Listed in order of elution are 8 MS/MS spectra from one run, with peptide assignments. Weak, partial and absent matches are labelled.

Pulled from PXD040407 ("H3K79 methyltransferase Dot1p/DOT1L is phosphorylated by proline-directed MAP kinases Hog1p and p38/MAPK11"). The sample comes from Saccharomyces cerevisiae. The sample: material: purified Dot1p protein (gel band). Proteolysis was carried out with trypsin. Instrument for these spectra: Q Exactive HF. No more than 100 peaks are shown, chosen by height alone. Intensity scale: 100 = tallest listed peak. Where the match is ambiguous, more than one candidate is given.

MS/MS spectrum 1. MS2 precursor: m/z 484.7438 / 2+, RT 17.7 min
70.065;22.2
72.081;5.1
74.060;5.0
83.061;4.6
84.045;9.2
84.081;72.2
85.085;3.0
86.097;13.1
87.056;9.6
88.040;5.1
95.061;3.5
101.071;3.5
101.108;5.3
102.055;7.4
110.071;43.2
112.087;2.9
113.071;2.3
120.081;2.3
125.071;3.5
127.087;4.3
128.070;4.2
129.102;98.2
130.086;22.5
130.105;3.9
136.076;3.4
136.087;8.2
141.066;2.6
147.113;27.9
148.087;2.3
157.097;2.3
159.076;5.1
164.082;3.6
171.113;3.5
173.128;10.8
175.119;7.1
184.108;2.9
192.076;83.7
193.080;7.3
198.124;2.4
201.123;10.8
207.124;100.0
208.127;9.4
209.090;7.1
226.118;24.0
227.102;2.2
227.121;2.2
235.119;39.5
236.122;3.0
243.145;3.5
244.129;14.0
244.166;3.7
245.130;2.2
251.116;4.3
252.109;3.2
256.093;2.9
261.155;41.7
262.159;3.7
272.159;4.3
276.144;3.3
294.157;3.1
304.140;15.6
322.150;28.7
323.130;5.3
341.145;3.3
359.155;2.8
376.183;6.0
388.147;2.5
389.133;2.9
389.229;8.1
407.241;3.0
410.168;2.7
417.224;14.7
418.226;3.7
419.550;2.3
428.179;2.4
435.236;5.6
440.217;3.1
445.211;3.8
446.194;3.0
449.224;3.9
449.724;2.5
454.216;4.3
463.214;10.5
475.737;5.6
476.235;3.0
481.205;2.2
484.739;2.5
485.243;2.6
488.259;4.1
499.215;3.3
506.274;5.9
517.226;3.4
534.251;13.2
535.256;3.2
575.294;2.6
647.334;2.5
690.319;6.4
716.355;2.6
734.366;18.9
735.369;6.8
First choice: (+26.02)-AHSIASDNK (confidence 0.85)
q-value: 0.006
Source protein: Serine/threonine-protein kinase HRK1 (HRK1, Q08732)
Position in protein: 659-667
What each peak is: [(70.065, "a1"), (84.081, "imm K-NH3"), (85.085, "imm K-NH3 iso1"), (86.097, "imm L/I"), (87.056, "imm N"), (88.040, "imm D"), (101.108, "imm K"), (110.071, "imm H"), (129.102, "y1-H2O"), (130.086, "y1-NH3"), (130.105, "y1-H2O iso1"), (141.066, "internal AS-H2O"), (147.113, "y1"), (159.076, "internal AS"), (173.128, "internal SI-CO"), (201.123, "internal SI"), (207.124, "a2"), (208.127, "a2 iso1"), (235.119, "b2"), (236.122, "b2 iso1"), (243.145, "y2-H2O"), (244.129, "y2-NH3"), (245.130, "y2-NH3 iso1"), (261.155, "y2"), (262.159, "y2 iso1"), (272.159, "internal SIA"), (294.157, "a3"), (304.140, "b3-H2O"), (322.150, "b3"), (359.155, "y3-NH3"), (376.183, "y3"), (388.147, "internal ASDN"), (407.241, "a4"), (417.224, "b4-H2O"), (418.226, "b4-H2O iso1"), (435.236, "b4"), (463.214, "y4"), (475.737, "p-H2O(2+)"), (476.235, "p-H2O(2+) iso1"), (484.739, "p(2+)"), (485.243, "p(2+) iso1"), (488.259, "b5-H2O"), (506.274, "b5"), (517.226, "y5-NH3"), (534.251, "y5"), (535.256, "y5 iso1"), (575.294, "b6-H2O"), (647.334, "y6"), (690.319, "b7-H2O"), (716.355, "y7-H2O"), (734.366, "y7"), (735.369, "y7 iso1")]

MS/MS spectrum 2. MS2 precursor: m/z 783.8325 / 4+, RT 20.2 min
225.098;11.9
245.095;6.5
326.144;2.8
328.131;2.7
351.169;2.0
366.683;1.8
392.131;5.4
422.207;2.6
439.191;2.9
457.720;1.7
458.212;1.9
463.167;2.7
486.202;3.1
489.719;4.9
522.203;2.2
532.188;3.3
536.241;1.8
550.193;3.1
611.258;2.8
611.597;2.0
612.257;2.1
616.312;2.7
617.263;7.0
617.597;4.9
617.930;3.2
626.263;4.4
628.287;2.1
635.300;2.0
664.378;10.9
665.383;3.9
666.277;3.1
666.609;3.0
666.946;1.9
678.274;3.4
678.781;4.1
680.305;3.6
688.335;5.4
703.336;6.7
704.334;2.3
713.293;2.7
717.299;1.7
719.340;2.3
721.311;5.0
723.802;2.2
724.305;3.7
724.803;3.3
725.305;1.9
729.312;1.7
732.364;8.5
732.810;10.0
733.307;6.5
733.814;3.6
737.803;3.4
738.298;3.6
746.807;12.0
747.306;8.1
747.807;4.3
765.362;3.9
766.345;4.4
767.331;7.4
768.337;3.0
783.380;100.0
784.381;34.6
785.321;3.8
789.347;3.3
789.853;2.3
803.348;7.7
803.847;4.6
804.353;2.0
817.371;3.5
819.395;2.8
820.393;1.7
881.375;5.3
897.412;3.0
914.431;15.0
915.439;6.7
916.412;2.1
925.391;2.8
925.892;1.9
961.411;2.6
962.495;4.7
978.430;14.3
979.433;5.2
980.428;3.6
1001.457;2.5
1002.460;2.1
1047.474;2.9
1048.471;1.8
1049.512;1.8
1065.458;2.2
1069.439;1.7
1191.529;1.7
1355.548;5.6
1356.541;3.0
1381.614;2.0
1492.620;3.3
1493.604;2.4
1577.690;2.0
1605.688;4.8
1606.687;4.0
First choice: SHTYHHNYSNNHIPMM(+31.99)ASPNSGSNAGM(+15.99)K (confidence 0.45); or SHTYHHNYSNNHIPM(+31.99)MASPNSGSNAGM(+15.99)K (confidence 0.40)
The doubt is over which residue is modified.
Source protein: Ubiquitin carboxyl-terminal hydrolase 3 (UBP3, Q01477)
Position in protein: 129-156
What each peak is, taking the likeliest candidate: [(225.098, "b2"), (326.144, "b3"), (351.169, "y3"), (392.131, "internal PMM(+31.99)"), (422.207, "y4"), (439.191, "b7(2+)"), (457.720, "y10-CH4SO(2+)"), (463.167, "internal PMM(+31.99)A"), (489.719, "y10(2+)"), (536.241, "y5"), (626.263, "b5"), (666.277, "b16(3+)"), (666.609, "b16(3+) iso1"), (666.946, "b16(3+) iso2"), (678.274, "b11(2+)"), (678.781, "b11(2+) iso1"), (680.305, "y7"), (703.336, "y8-CH4SO"), (704.334, "y8-CH4SO iso1"), (737.803, "b12-H2O(2+)"), (738.298, "b12-NH3(2+)"), (746.807, "b12(2+)"), (747.306, "b12(2+) iso1"), (747.807, "b12(2+) iso2"), (767.331, "y8"), (768.337, "y8 iso1"), (803.348, "b13(2+)"), (803.847, "b13(2+) iso1"), (804.353, "b13(2+) iso2"), (881.375, "y9"), (914.431, "y10-CH4SO"), (915.439, "y10-CH4SO iso1"), (961.411, "y10-NH3"), (978.430, "y10"), (979.433, "y10 iso1"), (980.428, "y10 iso2"), (1001.457, "y11-CH4SO"), (1002.460, "y11-CH4SO iso1"), (1065.458, "y11"), (1069.439, "b18-NH3(2+)"), (1355.548, "b11"), (1356.541, "b11 iso1"), (1492.620, "b12"), (1493.604, "b27(2+)"), (1577.690, "a13"), (1605.688, "b13"), (1606.687, "b13 iso1")]

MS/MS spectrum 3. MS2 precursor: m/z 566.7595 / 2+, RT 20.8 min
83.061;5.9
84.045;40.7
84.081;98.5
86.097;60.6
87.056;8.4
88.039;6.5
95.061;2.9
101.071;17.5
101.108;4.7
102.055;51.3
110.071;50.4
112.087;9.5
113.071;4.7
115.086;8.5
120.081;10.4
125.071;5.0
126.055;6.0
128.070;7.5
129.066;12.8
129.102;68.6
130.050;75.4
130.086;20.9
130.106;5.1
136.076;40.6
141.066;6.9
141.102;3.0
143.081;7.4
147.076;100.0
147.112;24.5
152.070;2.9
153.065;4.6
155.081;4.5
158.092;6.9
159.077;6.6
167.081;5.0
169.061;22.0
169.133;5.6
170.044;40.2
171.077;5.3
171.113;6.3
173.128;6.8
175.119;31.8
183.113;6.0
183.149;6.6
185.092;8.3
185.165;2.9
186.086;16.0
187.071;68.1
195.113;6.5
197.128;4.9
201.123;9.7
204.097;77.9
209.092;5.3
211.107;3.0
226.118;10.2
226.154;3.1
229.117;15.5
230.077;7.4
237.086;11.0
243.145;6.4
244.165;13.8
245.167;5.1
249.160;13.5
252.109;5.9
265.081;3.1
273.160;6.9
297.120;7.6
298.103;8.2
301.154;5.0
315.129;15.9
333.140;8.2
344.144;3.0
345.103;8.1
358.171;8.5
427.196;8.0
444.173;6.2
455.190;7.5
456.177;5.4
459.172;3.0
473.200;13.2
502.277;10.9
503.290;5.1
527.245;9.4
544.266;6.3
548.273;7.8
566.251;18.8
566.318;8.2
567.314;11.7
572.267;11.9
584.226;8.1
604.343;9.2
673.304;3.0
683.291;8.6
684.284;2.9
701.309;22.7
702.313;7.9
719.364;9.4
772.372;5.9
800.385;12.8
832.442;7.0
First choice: KNDDVEVEGQ (confidence 0.99)
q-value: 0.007
Source protein: Protein SSD1 (SSD1, P24276)
Position in protein: 512-521
What each peak is: [(84.045, "imm E-H2O"), (84.081, "imm K-NH3"), (87.056, "imm N"), (88.039, "imm D"), (101.071, "imm Q"), (101.108, "a1"), (102.055, "imm E"), (129.066, "y1-H2O"), (130.050, "y1-NH3"), (147.076, "y1"), (186.086, "y2-H2O"), (187.071, "y2-NH3"), (204.097, "y2"), (226.118, "b2-NH3"), (243.145, "b2"), (315.129, "y3-H2O"), (333.140, "y3"), (344.144, "internal DVE"), (345.103, "internal NDD"), (358.171, "b3"), (444.173, "internal NDDV"), (455.190, "b4-H2O"), (459.172, "internal DDVE"), (473.200, "b4"), (572.267, "b5"), (684.284, "b6-NH3"), (701.309, "b6"), (702.313, "b6 iso1"), (800.385, "b7")]

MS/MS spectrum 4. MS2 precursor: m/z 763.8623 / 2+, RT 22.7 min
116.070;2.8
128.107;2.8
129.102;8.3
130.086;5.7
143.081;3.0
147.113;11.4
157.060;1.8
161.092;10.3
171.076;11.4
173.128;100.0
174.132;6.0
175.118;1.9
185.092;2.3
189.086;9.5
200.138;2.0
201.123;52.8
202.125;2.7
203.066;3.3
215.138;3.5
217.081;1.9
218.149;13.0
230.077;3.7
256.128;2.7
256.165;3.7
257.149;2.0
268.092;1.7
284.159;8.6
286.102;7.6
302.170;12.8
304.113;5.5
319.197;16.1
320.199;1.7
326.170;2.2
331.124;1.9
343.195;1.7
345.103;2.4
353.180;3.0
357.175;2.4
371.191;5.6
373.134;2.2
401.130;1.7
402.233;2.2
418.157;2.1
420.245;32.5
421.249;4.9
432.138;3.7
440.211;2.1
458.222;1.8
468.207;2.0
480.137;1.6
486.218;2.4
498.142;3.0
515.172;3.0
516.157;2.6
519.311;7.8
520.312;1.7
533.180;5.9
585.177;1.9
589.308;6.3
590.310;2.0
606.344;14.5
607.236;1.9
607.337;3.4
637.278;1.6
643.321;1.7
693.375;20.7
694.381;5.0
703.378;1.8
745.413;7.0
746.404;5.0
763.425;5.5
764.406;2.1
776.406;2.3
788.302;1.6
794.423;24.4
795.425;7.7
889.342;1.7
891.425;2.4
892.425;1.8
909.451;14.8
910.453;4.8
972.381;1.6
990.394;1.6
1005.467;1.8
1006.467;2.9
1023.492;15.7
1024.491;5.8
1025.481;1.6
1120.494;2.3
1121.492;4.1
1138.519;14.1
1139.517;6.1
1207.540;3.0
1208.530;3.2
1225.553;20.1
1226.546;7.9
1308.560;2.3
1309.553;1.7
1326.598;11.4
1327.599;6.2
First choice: SLTSDNDTSSVTTAK (confidence 0.99)
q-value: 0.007
Source protein: Histone-lysine N-methyltransferase, H3 lysine-79 specific (DOT1, Q04089)
Position in protein: 224-238
What each peak is: [(129.102, "y1-H2O"), (130.086, "y1-NH3"), (147.113, "y1"), (161.092, "internal TS-CO"), (171.076, "internal TS-H2O"), (173.128, "a2"), (174.132, "a2 iso1"), (189.086, "internal TS"), (200.138, "y2-H2O"), (201.123, "b2"), (202.125, "b2 iso1"), (203.066, "internal SD"), (215.138, "internal LT"), (217.081, "internal DT"), (218.149, "y2"), (230.077, "internal DN"), (284.159, "b3-H2O"), (286.102, "internal TSD-H2O"), (302.170, "b3"), (304.113, "internal TSD"), (319.197, "y3"), (320.199, "y3 iso1"), (331.124, "internal NDT"), (345.103, "internal DND"), (371.191, "b4-H2O"), (402.233, "y4-H2O"), (418.157, "internal TSDN"), (420.245, "y4"), (421.249, "y4 iso1"), (432.138, "internal SDND"), (486.218, "b5-H2O"), (519.311, "y5"), (520.312, "y5 iso1"), (606.344, "y6"), (693.375, "y7"), (694.381, "y7 iso1"), (776.406, "y8-H2O"), (794.423, "y8"), (795.425, "y8 iso1"), (909.451, "y9"), (910.453, "y9 iso1"), (990.394, "b10-H2O"), (1006.467, "y10-NH3"), (1023.492, "y10"), (1024.491, "y10 iso1"), (1121.492, "y11-NH3"), (1138.519, "y11"), (1139.517, "y11 iso1"), (1207.540, "y12-H2O"), (1208.530, "b12"), (1225.553, "y12"), (1226.546, "y12 iso1"), (1326.598, "y13"), (1327.599, "y13 iso1")]

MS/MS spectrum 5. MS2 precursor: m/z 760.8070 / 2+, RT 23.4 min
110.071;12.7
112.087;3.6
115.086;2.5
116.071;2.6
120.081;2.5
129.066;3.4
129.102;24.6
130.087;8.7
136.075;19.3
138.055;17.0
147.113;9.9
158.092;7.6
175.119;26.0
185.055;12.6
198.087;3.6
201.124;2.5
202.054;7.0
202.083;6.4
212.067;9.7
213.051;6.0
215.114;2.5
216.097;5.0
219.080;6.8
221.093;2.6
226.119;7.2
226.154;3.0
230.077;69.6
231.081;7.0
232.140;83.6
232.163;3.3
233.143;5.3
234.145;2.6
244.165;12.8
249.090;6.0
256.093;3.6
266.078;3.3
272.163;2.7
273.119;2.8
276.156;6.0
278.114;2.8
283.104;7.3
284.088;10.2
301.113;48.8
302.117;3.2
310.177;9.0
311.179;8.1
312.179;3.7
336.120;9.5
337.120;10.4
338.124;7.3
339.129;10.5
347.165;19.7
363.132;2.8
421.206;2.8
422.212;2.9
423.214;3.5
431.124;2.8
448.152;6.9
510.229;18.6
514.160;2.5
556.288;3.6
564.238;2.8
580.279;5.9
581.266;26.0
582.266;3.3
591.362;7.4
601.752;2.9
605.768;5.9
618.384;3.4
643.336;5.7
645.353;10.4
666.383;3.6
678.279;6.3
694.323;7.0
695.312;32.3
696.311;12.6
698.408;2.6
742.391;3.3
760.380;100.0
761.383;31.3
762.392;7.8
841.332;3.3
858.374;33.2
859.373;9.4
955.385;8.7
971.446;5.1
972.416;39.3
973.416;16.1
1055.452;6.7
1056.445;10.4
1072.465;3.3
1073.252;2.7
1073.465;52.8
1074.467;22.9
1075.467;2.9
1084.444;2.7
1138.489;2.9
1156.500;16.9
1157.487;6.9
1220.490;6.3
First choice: DNAM(+15.99)TNYNAYN(+0.98)GR (confidence 0.99)
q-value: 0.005
Source protein: Ubiquitin carboxyl-terminal hydrolase 3 (UBP3, Q01477)
Position in protein: 794-806
What each peak is: [(112.087, "imm R-NH3"), (136.075, "imm Y"), (158.092, "y1-NH3"), (175.119, "y1"), (198.087, "internal TN-H2O"), (202.083, "a2"), (212.067, "b2-H2O"), (213.051, "b2-NH3"), (215.114, "y2-NH3"), (216.097, "internal TN"), (219.080, "internal AM(+15.99)"), (230.077, "b2"), (231.081, "internal M(+15.99)T-H2O"), (232.140, "y2"), (233.143, "y2 iso1"), (249.090, "internal M(+15.99)T"), (273.119, "a3"), (278.114, "internal NY"), (283.104, "b3-H2O"), (284.088, "b3-NH3"), (301.113, "b3"), (302.117, "b3 iso1"), (336.120, "internal YN(+0.98)G"), (347.165, "y3"), (363.132, "internal M(+15.99)TN"), (431.124, "b4-NH3"), (448.152, "b4"), (510.229, "y4"), (564.238, "y5-NH3"), (581.266, "y5"), (582.266, "y5 iso1"), (601.752, "y10-H2O(2+)"), (678.279, "y6-NH3"), (695.312, "y6"), (696.311, "y6 iso1"), (858.374, "y7"), (859.373, "y7 iso1"), (955.385, "y8-NH3"), (972.416, "y8"), (973.416, "y8 iso1"), (1055.452, "y9-H2O"), (1056.445, "y9-NH3"), (1073.465, "y9"), (1074.467, "y9 iso1"), (1075.467, "y9 iso2"), (1156.500, "y10-CH4SO"), (1220.490, "y10")]

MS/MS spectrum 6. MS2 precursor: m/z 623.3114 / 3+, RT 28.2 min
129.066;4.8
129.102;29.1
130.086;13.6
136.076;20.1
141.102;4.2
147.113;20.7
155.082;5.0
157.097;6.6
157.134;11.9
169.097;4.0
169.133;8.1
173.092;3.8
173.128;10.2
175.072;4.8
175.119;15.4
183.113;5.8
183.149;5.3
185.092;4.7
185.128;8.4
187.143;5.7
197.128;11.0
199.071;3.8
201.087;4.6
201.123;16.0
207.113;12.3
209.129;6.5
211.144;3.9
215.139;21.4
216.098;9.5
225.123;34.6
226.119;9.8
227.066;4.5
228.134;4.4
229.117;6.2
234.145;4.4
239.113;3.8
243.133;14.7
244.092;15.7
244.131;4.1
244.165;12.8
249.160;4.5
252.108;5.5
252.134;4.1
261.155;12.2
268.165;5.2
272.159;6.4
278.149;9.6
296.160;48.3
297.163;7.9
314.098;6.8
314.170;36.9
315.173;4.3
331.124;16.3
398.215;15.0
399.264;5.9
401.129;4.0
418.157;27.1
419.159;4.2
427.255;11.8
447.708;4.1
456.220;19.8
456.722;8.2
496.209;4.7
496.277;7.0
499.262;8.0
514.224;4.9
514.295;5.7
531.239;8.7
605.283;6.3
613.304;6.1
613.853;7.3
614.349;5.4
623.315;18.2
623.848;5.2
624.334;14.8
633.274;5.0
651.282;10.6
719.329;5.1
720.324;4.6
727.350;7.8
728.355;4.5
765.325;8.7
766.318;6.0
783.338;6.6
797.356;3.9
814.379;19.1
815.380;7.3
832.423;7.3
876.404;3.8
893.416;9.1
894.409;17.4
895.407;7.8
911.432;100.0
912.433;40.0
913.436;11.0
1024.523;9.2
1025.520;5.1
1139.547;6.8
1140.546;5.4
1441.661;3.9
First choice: (+42.01)-LSAISSQDLPSNNTHNK (confidence 0.90)
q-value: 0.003
Source protein: DUB-associated factor 1 (DUF1, Q99247)
Position in protein: 744-760
What each peak is: [(129.102, "y1-H2O"), (130.086, "y1-NH3"), (147.113, "y1"), (157.097, "internal PS-CO"), (157.134, "internal AI-CO"), (173.128, "internal IS-CO"), (175.072, "internal SS"), (183.113, "internal IS-H2O"), (183.149, "internal LP-CO"), (185.092, "internal PS"), (185.128, "internal AI"), (201.123, "internal IS"), (211.144, "internal LP"), (215.139, "a2"), (216.098, "internal SQ"), (225.123, "b2-H2O"), (229.117, "internal DL"), (239.113, "internal TH"), (243.133, "b2"), (244.092, "internal QD"), (244.131, "y2-NH3"), (252.108, "internal HN"), (261.155, "y2"), (272.159, "internal SAI"), (296.160, "b3-H2O"), (297.163, "b3-H2O iso1"), (314.170, "b3"), (315.173, "b3 iso1"), (331.124, "internal SQD"), (398.215, "y3"), (418.157, "internal SSQD"), (419.159, "internal SSQD iso1"), (427.255, "b4"), (447.708, "y8-NH3(2+)"), (456.220, "y8(2+)"), (456.722, "y8(2+) iso1"), (496.277, "b5-H2O"), (499.262, "y4"), (514.224, "internal PSNNT"), (613.304, "y5"), (651.282, "internal PSNNTH"), (727.350, "y6"), (728.355, "y6 iso1"), (797.356, "y7-NH3"), (814.379, "y7"), (815.380, "y7 iso1"), (893.416, "y8-H2O"), (894.409, "y8-NH3"), (895.407, "y8-NH3 iso1"), (911.432, "y8"), (912.433, "y8 iso1"), (913.436, "y8 iso2"), (1024.523, "y9"), (1025.520, "y9 iso1"), (1139.547, "y10"), (1140.546, "y10 iso1"), (1441.661, "y13")]

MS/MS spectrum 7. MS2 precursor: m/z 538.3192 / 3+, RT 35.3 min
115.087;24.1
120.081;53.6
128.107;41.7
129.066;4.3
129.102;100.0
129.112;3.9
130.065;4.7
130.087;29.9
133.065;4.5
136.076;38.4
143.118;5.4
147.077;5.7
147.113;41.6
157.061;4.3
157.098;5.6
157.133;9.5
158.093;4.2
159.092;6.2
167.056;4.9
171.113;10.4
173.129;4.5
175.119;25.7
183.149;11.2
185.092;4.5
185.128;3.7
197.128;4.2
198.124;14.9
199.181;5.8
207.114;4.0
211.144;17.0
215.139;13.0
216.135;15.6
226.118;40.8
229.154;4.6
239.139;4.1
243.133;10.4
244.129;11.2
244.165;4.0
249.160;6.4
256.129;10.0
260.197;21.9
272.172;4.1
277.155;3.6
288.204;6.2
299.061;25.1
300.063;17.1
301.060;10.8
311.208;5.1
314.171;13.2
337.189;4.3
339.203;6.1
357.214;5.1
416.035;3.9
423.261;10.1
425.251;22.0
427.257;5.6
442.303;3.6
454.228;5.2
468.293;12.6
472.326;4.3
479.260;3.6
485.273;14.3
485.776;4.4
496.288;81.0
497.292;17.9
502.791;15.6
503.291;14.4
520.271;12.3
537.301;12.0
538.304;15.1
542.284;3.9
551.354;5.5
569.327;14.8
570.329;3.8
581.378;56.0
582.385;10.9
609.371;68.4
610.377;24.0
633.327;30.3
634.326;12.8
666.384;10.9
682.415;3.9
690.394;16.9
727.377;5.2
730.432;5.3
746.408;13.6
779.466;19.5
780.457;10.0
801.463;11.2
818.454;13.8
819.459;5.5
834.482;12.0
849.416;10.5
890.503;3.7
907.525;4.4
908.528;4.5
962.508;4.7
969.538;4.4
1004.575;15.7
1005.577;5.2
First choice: (+26.02)-RIEAIPQIDKYLK (confidence 0.85)
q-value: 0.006
Source protein: Glutathione S-transferase class-mu 26 kDa isozyme (P08515)
Position in protein: 182-194
What each peak is: [(129.102, "y1-H2O"), (130.087, "y1-NH3"), (136.076, "imm Y"), (147.113, "y1"), (260.197, "y2"), (314.171, "internal IEA"), (339.203, "internal IPQ"), (357.214, "internal IDK"), (423.261, "y3"), (425.251, "b3"), (427.257, "internal IEAI"), (454.228, "internal PQID"), (468.293, "a4"), (479.260, "b4-NH3"), (485.273, "internal QIDK"), (496.288, "b4"), (497.292, "b4 iso1"), (502.791, "y8(2+)"), (503.291, "y8(2+) iso1"), (551.354, "y4"), (581.378, "a5"), (582.385, "a5 iso1"), (609.371, "b5"), (610.377, "b5 iso1"), (666.384, "y5"), (779.466, "y6"), (834.482, "b7"), (890.503, "y7-NH3"), (907.525, "y7"), (908.528, "y7 iso1"), (1004.575, "y8"), (1005.577, "y8 iso1")]

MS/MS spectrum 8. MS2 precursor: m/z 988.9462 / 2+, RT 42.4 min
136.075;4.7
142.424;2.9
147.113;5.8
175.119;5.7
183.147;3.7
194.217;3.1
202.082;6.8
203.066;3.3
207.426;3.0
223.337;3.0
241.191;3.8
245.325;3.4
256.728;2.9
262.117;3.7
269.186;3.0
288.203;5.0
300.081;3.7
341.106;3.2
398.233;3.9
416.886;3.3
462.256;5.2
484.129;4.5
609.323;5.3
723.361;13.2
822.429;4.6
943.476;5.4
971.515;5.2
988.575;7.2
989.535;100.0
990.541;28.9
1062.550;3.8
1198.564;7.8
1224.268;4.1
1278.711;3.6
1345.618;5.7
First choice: NSDSDLFDNFVNFDSLK (confidence 0.99)
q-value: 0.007
Source protein: Phospholipid:diacylglycerol acyltransferase (LRO1, P40345)
Position in protein: 103-119
What each peak is: [(147.113, "y1"), (202.082, "b2"), (300.081, "b3-NH3"), (462.256, "y4"), (609.323, "y5"), (723.361, "y6"), (822.429, "y7"), (1198.564, "y10"), (1345.618, "y11")]